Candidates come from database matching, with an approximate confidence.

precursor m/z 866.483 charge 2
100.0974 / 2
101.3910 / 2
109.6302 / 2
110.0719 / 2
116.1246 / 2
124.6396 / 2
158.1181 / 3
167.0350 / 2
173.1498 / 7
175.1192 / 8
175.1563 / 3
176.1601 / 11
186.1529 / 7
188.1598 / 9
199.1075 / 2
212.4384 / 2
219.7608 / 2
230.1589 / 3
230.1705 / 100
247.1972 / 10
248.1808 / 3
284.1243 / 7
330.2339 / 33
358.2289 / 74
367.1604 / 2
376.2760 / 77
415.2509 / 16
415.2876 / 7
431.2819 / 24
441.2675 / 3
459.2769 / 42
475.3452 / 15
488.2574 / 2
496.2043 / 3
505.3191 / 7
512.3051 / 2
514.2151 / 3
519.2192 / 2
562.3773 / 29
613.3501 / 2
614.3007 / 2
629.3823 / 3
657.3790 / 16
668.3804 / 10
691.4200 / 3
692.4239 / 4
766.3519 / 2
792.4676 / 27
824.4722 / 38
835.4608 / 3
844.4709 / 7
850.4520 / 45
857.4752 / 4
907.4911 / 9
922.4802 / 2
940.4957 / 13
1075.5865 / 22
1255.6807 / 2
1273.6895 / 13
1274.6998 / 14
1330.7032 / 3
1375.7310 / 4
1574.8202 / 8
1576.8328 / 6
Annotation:
ion	m/z
internal TP	199.1075
intact tag	230.1705
internal PAD	284.1243
a1+	330.2339
b1+	358.2289
y1+	376.2760
a2+	431.2819
b2-H2O+	441.2675
b2+	459.2769
y2+	475.3452
internal PADTE	514.2151
y3+	562.3773
a4+	629.3823
b4+	657.3790
y4+	691.4200
y5+	792.4676
precursor-H2O++	857.4752
y6+	907.4911
b7-H2O+	922.4802
b7+	940.4957
y8+	1075.5865
y10-H2O+	1255.6807
y10+	1273.6895
y10+ isotope	1274.6998
Likeliest peptide: [TMT6plex]-QTPTPADTESVK[TMT6plex], probability 99%
Modifications: a TMT 6/10/11-plex tag on the N-terminus and a TMT 6/10/11-plex tag on K12 | Formula: C69[13C]8H128N16[15N]2O26 | Calculated monoisotopic mass: 1730.9456 Da | Bond coverage: 9 of 11 | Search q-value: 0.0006 | Protein match: Dystonin (Dst, Q91ZU6) | Position in protein: 4472-4483 | Organism: Mus musculus | Measured neutral mass: 1730.951 Da

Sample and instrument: The sample was taken from Mus musculus. Experimental condition: strain: C57BL/6 background; material: tibialis anterior muscle; health: mixed: healthy and Duchenne muscular dystrophy models; time: 80 weeks of age; multiplexed genotypes: wild type, mdx, mdx52 (3 mice each); fraction: IEF fraction 44. Digestion enzyme: trypsin. The fragmentation method was HCD, and the measurements were made on Q Exactive.